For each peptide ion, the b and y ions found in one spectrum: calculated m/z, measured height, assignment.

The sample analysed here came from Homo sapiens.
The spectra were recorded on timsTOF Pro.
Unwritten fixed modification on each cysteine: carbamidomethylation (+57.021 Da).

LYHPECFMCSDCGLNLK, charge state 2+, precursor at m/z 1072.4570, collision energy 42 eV
	374.240 / 57 y3
	414.214 / 52 b3
	544.345 / 100 y5
	704.376 / 62 y6
	906.435 / 43 y8

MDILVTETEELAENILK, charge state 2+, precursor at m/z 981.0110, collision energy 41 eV
	260.197 / 74 y2
	360.159 / 59 b3
	373.281 / 75 y3
	473.243 / 100 b4
	572.311 / 59 b5
	673.359 / 38 b6
	929.530 / 78 y8
	1058.573 / 8 y9
	1159.620 / 40 y10

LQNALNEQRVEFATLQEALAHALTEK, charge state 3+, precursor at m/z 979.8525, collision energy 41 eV
	276.155 / 42 y2
	356.193 / 32 b3
	534.283 / 42 b9^2
	605.825 / 100 y11^2
	648.339 / 60 b11^2
	654.357 / 39 b6
	698.383 / 54 y6
	748.409 / 52 y14^2
	757.392 / 89 b13^2
	769.420 / 69 y7
	807.915 / 45 b14^2
	821.944 / 55 y15^2
	864.457 / 43 b15^2
	882.504 / 14 y8
	993.008 / 49 b17^2
	1028.526 / 38 b18^2
	1082.584 / 28 y10
	1166.628 / 35 b10
	1199.622 / 52 y21^2
	1210.643 / 20 y11
	1348.704 / 28 y24^2

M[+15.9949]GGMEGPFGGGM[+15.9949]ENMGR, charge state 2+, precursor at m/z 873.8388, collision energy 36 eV
	393.126 / 91 b4
	522.169 / 80 b5
	579.190 / 68 b6
	753.302 / 88 y6
	810.323 / 43 y7
	823.311 / 46 b8
	880.333 / 74 b9
	924.366 / 100 y9
	1225.509 / 9 y12

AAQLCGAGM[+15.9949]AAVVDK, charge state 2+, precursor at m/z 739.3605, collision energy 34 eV
	271.140 / 100 b3
	384.224 / 56 b4
	460.277 / 32 y4
	531.314 / 41 y5
	544.255 / 44 b5
	602.351 / 45 y6
	729.335 / 41 b8
	749.386 / 12 y7
	806.408 / 22 y8
	877.445 / 20 y9
	934.466 / 16 y10
	947.407 / 24 b10
	1094.497 / 29 y11
	1207.581 / 4 y12

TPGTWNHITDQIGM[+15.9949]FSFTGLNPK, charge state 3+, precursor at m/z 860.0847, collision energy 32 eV
	358.208 / 69 y3
	471.293 / 57 y4
	505.769 / 100 y9^2
	528.314 / 72 y5
	543.256 / 21 b5
	607.797 / 69 y11^2
	626.291 / 66 b11^2
	629.362 / 73 y6
	682.833 / 68 b12^2
	711.344 / 83 b13^2
	776.430 / 59 y7
	784.862 / 52 b14^2
	858.396 / 48 b15^2
	863.462 / 24 y8
	892.948 / 70 y16^2
	907.442 / 48 b8
	1010.531 / 52 y9
	1157.566 / 6 y10
	1162.062 / 25 y20^2
	1214.587 / 31 y11
	1216.571 / 48 b22^2
	1327.672 / 25 y12
	1364.659 / 34 b12